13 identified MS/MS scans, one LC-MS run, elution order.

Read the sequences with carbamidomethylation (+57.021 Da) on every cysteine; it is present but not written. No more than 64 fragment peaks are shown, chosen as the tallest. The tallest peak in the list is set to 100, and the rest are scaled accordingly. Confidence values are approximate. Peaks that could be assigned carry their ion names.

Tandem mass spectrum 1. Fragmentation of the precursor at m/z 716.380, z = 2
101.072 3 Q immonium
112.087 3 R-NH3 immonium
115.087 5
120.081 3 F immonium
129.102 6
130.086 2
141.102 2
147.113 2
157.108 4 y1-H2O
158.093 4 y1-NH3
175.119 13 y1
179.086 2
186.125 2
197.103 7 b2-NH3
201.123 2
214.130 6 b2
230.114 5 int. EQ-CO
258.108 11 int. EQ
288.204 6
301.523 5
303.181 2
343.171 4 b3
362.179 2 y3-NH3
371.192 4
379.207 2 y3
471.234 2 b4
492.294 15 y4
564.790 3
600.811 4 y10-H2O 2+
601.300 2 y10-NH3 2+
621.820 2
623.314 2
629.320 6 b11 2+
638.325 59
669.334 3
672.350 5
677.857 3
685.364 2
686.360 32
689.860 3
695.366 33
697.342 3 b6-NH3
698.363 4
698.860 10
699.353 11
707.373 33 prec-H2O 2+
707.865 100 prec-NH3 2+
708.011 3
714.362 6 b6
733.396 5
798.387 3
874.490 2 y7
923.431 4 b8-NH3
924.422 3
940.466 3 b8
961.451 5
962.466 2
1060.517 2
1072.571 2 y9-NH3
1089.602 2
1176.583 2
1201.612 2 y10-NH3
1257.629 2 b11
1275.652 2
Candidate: GREQSRPELGFR
Match confidence: 0.99
Modified residues: none; Explained intensity: 51%; Bond coverage: 8 of 11; Taxon: Streptomyces peucetius

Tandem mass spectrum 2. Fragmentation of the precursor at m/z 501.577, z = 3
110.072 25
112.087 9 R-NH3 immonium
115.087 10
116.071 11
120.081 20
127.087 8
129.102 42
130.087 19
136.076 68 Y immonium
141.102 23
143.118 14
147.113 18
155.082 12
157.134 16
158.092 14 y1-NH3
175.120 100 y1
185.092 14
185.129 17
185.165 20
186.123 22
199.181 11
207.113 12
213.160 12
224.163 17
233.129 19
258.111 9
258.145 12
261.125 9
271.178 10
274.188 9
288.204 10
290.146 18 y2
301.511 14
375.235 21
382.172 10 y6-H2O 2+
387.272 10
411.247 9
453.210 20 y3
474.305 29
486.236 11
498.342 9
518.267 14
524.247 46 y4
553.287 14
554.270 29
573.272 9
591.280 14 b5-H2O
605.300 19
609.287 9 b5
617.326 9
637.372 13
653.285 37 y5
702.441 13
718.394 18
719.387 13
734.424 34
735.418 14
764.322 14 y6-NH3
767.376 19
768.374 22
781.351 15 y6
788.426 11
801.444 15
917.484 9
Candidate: DKYTTLQEAYDR
Match confidence: 0.98
Modified residues: none; Explained intensity: 32%; Bond coverage: 7 of 11

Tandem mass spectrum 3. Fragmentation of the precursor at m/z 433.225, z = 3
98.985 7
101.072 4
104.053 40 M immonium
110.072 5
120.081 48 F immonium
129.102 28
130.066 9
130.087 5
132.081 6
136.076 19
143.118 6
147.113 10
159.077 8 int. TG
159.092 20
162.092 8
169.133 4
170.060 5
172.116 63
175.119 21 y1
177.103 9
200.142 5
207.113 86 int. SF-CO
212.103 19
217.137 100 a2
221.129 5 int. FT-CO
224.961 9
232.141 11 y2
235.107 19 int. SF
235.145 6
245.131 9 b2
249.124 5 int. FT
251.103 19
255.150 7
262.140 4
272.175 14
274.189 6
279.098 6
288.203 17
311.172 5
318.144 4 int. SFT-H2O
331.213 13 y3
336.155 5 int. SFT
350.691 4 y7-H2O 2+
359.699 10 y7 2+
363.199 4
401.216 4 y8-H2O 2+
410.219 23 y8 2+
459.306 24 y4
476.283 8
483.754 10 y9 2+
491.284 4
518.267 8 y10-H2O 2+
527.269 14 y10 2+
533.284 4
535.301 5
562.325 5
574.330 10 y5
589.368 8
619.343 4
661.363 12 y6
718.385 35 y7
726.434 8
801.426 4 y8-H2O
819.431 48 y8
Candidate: MISFTGSDKVGR
Match confidence: 0.99
Modified residues: none; Explained intensity: 61%; Bond coverage: 10 of 11

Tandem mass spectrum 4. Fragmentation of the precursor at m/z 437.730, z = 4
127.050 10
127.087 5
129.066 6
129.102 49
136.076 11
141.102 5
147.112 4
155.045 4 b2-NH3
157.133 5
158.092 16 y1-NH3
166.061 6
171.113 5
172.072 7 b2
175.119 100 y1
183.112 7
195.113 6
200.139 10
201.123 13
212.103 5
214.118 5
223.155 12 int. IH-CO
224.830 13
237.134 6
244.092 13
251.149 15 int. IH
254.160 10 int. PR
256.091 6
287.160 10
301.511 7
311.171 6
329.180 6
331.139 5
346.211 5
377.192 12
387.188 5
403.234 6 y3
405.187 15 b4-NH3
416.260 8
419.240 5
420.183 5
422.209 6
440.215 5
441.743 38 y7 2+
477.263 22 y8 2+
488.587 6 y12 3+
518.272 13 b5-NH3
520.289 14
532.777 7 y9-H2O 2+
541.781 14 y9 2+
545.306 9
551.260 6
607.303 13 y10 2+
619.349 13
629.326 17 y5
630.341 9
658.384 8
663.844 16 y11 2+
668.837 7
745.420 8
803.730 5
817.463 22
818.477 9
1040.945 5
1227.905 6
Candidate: GNIHIMEAPRPELDR
Match confidence: 0.99
Modified residues: none; Explained intensity: 46%; Bond coverage: 10 of 14

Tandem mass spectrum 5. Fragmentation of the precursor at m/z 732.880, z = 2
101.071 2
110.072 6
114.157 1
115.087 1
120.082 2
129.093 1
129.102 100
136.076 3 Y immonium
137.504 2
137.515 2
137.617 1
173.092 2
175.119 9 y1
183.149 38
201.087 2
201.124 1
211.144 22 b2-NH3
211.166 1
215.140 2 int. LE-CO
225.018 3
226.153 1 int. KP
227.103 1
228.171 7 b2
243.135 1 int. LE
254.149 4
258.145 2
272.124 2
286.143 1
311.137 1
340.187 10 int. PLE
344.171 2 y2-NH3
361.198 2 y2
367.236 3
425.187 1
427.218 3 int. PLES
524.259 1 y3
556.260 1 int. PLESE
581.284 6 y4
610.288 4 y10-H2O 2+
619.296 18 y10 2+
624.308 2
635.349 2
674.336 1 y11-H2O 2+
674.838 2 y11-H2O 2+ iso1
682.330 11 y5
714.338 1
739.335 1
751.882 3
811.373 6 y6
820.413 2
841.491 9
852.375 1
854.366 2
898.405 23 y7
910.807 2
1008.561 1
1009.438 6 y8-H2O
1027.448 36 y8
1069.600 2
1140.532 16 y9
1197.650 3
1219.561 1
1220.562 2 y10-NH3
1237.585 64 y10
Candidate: VKPLESETGYWR
Match confidence: 0.99
Modified residues: none; Explained intensity: 55%; Bond coverage: 10 of 11

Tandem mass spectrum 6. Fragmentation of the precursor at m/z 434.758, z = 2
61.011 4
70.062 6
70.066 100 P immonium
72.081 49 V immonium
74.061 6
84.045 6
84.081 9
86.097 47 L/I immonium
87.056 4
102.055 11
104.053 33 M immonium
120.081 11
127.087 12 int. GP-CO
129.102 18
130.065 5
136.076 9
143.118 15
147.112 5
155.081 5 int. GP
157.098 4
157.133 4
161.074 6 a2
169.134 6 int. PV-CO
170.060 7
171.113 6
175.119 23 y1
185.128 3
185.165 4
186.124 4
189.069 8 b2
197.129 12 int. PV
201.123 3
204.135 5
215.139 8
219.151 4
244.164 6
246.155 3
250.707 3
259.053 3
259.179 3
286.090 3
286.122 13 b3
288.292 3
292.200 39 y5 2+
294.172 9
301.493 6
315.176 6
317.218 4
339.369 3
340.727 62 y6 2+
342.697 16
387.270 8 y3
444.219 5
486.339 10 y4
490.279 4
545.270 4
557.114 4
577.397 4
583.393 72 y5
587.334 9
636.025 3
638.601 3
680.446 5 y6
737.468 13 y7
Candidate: MGPPVVIR
Match confidence: 0.99
Modified residues: none; Explained intensity: 66%; Bond coverage: 6 of 7; Taxon: Streptomyces peucetius

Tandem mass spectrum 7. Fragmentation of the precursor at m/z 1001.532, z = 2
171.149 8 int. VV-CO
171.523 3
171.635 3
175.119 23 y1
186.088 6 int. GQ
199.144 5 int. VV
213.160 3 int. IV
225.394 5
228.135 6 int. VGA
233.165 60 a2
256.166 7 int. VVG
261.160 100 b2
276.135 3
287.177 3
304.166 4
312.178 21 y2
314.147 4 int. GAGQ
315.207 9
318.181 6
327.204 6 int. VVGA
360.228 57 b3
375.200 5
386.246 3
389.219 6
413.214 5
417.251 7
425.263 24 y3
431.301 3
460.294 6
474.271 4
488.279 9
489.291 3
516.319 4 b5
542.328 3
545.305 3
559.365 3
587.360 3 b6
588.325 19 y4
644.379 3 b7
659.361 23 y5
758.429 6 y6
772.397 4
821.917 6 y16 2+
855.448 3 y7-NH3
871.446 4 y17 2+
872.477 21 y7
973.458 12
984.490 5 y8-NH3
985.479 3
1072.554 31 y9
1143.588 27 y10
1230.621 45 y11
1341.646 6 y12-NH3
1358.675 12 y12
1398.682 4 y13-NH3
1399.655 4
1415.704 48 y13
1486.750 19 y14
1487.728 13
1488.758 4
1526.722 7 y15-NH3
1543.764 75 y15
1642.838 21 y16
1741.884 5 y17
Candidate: FIVVGAGQSAAENVAYLHR
Match confidence: 0.99
Modified residues: none; Explained intensity: 84%; Bond coverage: 16 of 18

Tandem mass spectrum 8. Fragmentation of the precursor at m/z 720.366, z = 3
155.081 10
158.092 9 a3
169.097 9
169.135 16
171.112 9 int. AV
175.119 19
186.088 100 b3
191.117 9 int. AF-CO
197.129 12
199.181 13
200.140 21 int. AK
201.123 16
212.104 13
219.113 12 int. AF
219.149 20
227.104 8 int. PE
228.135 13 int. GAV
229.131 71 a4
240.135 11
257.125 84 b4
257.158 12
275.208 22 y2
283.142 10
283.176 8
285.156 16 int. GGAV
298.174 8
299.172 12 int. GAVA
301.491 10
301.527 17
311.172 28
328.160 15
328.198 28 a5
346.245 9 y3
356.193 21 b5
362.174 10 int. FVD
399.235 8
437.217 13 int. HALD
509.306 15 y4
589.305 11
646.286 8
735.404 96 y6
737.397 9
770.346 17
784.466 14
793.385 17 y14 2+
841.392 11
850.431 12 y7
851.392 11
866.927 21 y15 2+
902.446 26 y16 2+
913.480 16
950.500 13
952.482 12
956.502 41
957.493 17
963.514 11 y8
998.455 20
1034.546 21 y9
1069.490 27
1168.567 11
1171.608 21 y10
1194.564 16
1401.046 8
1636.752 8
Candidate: AGGAVAFVDAEHALDPEYAKK
Match confidence: 0.99
Modified residues: none; Explained intensity: 57%; Bond coverage: 13 of 20; Taxon: Streptomyces peucetius

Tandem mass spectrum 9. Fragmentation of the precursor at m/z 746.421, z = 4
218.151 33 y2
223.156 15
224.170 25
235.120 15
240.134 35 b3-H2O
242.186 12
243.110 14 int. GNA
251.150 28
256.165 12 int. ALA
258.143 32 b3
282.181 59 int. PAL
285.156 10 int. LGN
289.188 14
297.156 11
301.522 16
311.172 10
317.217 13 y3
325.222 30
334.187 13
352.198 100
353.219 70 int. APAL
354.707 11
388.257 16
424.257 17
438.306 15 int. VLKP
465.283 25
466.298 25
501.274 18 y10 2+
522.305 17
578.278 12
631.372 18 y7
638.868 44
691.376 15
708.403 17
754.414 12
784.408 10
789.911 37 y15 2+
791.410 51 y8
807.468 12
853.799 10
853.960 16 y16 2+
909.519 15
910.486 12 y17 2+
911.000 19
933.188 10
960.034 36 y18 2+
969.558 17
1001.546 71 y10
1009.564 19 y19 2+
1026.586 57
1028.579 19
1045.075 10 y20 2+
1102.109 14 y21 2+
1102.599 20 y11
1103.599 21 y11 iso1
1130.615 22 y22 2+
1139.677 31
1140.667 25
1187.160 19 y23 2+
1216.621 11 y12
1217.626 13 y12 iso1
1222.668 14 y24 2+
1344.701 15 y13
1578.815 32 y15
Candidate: SVAPALALGNAVVLKPHQNTPICGGSLVAK
Match confidence: 0.98
Modified residues: only the fixed ones; Explained intensity: 51%; Bond coverage: 19 of 29; Taxon: Streptomyces peucetius
Likely interfering peptide: TLHLGPEELLVAAK (2+), giving 289.188: y3 | 352.198: b3 | 388.257: y4 | 465.283: b4 | 522.305: b5 | 969.558: y9 | 1026.586: y10

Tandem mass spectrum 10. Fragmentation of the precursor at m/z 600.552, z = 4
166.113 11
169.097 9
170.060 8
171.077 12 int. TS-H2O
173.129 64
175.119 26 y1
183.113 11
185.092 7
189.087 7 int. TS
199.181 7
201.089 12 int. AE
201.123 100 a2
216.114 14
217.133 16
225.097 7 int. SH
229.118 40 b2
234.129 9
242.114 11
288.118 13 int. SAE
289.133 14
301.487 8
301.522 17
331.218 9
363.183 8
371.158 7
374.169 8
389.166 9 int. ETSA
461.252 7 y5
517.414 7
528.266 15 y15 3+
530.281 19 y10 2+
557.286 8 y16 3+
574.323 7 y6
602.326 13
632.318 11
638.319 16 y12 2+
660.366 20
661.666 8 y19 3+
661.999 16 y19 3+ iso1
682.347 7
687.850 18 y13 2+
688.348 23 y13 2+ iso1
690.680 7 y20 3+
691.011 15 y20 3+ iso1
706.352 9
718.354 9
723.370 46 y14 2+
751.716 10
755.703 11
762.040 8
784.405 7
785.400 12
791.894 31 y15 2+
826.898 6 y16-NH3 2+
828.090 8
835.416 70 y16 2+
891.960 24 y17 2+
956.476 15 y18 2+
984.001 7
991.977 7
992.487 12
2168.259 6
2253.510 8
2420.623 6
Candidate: VETSAELSHAVSEAERELGATGR
Match confidence: 0.99
Modified residues: none; Explained intensity: 58%; Bond coverage: 14 of 22

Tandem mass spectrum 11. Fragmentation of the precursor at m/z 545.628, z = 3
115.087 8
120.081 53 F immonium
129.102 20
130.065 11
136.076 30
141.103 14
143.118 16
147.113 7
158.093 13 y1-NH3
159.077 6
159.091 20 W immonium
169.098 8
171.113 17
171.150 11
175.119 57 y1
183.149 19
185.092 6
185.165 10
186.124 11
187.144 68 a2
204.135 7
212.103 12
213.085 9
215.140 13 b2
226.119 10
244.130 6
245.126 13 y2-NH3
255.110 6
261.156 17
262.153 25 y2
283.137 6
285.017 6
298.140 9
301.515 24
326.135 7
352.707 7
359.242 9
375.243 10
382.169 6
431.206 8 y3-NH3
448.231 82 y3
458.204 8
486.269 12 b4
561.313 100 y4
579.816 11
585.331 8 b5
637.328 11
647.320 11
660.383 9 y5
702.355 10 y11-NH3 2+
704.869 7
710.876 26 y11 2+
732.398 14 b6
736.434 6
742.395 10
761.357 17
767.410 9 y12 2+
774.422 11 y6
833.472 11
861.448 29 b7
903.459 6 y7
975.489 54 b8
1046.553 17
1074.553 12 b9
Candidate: TLDRVFENVLWSR
Match confidence: 0.99
Modified residues: none; Explained intensity: 59%; Bond coverage: 11 of 12

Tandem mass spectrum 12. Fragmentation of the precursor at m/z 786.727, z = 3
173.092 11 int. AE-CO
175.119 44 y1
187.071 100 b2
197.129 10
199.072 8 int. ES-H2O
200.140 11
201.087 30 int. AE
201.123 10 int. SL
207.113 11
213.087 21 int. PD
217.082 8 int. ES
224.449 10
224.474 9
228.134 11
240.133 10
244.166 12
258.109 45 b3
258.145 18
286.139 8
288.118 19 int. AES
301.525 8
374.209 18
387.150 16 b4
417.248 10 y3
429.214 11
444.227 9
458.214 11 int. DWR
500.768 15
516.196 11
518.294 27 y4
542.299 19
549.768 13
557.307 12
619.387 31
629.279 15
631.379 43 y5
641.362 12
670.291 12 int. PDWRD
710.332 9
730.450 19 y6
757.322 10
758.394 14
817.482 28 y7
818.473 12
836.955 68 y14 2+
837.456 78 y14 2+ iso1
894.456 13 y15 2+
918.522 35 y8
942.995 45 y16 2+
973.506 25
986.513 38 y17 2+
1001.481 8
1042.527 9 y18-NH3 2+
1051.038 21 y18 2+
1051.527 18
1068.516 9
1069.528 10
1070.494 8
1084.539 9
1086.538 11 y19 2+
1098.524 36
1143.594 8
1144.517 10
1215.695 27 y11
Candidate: DAAESPDWRDPSLTSVLTLER
Match confidence: 0.99
Modified residues: none; Explained intensity: 63%; Bond coverage: 14 of 20

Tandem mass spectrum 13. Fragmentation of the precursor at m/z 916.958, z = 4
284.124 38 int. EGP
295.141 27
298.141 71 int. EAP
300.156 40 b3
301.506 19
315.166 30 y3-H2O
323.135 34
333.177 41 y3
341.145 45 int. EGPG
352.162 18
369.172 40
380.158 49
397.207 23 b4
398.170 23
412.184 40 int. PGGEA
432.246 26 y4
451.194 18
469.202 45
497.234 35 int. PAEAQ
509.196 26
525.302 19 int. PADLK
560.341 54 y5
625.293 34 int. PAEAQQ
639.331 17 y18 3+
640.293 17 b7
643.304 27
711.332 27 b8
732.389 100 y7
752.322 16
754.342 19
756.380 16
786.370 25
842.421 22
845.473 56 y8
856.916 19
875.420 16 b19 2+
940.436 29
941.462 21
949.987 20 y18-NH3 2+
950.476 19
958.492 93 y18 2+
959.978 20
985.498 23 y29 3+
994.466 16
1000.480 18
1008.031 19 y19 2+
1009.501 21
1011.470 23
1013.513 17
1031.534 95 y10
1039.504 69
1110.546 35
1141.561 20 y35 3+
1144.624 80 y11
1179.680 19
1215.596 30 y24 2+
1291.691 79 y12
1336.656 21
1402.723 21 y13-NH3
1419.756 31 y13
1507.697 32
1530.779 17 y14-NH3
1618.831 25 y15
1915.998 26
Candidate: IEGPGGEAPADLKGGEGDVPAEAQQFLDALGDKVEGK
Match confidence: 0.99
Modified residues: none; Explained intensity: 61%; Bond coverage: 18 of 36

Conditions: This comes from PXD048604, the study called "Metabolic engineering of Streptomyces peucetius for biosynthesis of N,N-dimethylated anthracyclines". Source organism: Streptomyces peucetius subsp. caesius. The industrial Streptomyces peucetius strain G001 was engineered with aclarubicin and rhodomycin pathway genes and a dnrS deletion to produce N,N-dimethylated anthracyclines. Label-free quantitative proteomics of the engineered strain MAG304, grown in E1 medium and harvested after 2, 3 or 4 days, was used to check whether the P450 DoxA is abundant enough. The peptides result from digestion with trypsin. These are HCD spectra acquired on Q Exactive HF.